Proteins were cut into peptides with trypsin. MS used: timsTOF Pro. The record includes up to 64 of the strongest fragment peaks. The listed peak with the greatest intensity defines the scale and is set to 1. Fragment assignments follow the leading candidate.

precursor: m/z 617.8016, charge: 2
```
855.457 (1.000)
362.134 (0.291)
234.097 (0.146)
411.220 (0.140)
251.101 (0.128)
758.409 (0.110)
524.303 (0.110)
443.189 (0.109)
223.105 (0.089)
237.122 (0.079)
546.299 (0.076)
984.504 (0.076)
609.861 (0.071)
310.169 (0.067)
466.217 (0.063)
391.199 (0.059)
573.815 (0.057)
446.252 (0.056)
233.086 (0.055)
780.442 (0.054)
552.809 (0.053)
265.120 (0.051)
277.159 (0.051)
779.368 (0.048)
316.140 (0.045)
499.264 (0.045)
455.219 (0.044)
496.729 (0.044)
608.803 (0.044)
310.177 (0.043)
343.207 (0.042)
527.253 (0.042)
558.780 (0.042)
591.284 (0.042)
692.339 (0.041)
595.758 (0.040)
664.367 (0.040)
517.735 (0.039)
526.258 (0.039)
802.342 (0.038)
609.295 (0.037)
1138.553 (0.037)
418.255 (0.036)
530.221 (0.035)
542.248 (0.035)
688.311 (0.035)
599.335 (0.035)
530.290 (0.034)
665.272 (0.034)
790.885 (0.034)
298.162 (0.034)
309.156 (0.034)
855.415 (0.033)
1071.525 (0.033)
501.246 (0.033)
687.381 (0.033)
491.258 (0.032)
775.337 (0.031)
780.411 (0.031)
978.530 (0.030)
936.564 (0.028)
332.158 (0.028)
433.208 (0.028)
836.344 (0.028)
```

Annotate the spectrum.
223.105 (a2+); 251.101 (b2+); 310.177 (y2+); 332.158 (internal PAY); 362.134 (b3-H2O+); 411.220 (y3+); 524.303 (y4+); 530.221 (b5-H2O+); 608.803 (p-H2O++); 609.295 (p-NH3++); 687.381 (y5+); 758.409 (y6+); 855.457 (y7+); 984.504 (y8+); 1071.525 (y9+)

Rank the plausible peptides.
YSEPAYLTYK (0.99)

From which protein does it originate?
Phosphatase DCR2 (DCR2, Q05924), residues 217 to 226.

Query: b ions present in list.
b2.

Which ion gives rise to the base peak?
mz=855.457; ion=y7+; description=the last 7 residues (PAYLTYK), charge 1+